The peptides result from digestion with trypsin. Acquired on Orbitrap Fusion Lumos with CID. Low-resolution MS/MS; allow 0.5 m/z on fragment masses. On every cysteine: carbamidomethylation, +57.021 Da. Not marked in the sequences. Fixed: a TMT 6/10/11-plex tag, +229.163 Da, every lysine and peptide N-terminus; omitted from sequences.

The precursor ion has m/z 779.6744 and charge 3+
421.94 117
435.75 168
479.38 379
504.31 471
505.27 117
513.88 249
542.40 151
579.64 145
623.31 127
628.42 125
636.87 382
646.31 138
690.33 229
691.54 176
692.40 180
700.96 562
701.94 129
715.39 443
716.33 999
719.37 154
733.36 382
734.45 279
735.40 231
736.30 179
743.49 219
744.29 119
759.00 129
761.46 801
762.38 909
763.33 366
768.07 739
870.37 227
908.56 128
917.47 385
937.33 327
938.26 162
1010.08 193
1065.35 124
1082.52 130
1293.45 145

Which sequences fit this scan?
GQGSSSHSSGGNQCSGEGQGSR
Estimated probability: 99%
Competing matches: nothing close

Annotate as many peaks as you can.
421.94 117 ?
435.75 168 b7(2+)
479.38 379 b8(2+)
504.31 471 y5
505.27 117 y5 M+1
513.88 249 ?
542.40 151 ?
579.64 145 b11(2+)
623.31 127 ?
628.42 125 ?
636.87 382 b12(2+)
646.31 138 b5
690.33 229 y7
691.54 176 ?
692.40 180 ?
700.96 562 b13(2+)
701.94 129 ?
715.39 443 b6-H2O
716.33 999 b6-NH3
719.37 154 ?
733.36 382 b6
734.45 279 ?
735.40 231 ?
736.30 179 ?
743.49 219 ?
744.29 119 ?
759.00 129 ?
761.46 801 ?
762.38 909 ?
763.33 366 ?
768.07 739 ?
870.37 227 b7
908.56 128 b17-H2O(2+)
917.47 385 b17(2+)
937.33 327 y9
938.26 162 y9 M+1
1010.08 193 b19(2+)
1065.35 124 y10
1082.52 130 ?
1293.45 145 y13

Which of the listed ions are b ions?
b5, b6, b7, b8, b11, b12, b13, b17 and b19.

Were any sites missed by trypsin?
It has none.

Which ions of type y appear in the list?
y5, y7, y9, y10 and y13.

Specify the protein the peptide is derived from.
Insulin receptor substrate 4 (IRS4, O14654, Homo sapiens), residues 509 to 530.